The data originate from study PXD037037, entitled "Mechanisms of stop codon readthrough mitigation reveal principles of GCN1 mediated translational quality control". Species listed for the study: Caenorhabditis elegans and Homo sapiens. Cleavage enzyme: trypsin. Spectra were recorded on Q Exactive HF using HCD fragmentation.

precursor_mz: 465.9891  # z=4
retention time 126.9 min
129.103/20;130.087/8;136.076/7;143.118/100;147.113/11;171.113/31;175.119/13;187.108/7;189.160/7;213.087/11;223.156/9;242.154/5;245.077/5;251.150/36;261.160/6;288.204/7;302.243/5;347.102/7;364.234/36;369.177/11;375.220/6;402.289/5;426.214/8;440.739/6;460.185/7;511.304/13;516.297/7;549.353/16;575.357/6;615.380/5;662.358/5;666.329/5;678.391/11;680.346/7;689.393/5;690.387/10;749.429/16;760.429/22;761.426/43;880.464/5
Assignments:
147.11 y1 +K
402.29 y3 +VR
549.35 y4 +F
678.39 y5 +E
749.43 y6 +A
375.22 y6^2+
880.46 y7 +M
440.74 y7^2+
251.15 b2 +LH
364.23 b3 +L
511.30 b4 +F
129.10 y1-H2O
130.09 y1-NH3
223.16 a2
Possible sequences:
- LHLFPDEEMAEFVRK (99%)
Modifications: none | Elemental formula: C85H129N21O24S | Intensity explained: 36% | Bond coverage: 9 of 14 | Protein match: Ribosomal protein L13 (mrpl-13, Q95QL2) | Position in protein: 130-144 | Residues the ladder does not order: L1-H2, P5-E8, V13-R14